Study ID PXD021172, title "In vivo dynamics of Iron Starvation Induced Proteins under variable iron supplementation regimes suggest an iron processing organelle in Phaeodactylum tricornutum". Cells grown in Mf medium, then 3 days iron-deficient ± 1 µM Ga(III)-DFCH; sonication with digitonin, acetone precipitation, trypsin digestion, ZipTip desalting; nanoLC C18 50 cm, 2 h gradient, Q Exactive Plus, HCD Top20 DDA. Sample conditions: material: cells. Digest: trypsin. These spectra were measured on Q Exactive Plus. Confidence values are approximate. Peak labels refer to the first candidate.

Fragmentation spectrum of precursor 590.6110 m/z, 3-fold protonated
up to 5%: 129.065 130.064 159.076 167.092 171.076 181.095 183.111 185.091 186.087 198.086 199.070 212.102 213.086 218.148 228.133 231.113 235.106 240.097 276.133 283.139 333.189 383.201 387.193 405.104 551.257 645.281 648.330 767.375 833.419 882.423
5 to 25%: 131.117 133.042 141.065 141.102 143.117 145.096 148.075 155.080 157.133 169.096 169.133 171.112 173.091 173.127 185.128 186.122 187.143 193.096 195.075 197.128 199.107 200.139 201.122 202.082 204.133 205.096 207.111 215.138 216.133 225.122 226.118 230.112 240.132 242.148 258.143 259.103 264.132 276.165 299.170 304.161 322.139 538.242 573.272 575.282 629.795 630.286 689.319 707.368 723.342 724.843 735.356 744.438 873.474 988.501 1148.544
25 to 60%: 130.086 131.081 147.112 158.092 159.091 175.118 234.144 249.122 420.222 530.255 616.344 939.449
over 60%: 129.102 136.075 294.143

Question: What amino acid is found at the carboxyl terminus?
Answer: It is lysine (K).

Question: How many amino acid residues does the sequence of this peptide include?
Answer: The peptide has 14 residues.

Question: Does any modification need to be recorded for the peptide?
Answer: Yep: carbamidomethylation on the N-terminus and carbamidomethylation on C6.

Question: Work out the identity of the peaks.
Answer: 147.11 y1 +K, 234.14 y2 +S, 420.22 y3 +W, 616.34 y5 +PV, 744.44 y6 +K, 873.47 y7 +E, 988.50 y8 +D, 1148.54 y9 +C[+57.0215], 689.32 y11 2+ +TQ, 724.84 y12 2+ +A, 159.08 b1 +[+57.0215]-T, 322.14 b2 +Y, 129.10 y1-H2O, 130.09 y1-NH3, 216.13 y2-H2O, 629.80 y10-H2O 2+, 630.29 y10-NH3 2+, 131.08 a1, 294.14 a2, 405.10 internal C[+57.0215]DE, 133.04 imm. C(cam), 136.08 imm. Y, 159.09 imm. W

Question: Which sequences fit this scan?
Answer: [+57.0215]-TYATQC[+57.0215]DEKPVWSK
Reliability: probable

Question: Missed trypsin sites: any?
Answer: Zero.

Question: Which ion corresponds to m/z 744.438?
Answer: The peak at m/z 744.438 belongs to y6, i.e. the last 6 residues (KPVWSK), charge 1+.

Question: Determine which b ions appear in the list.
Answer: b1 and b2.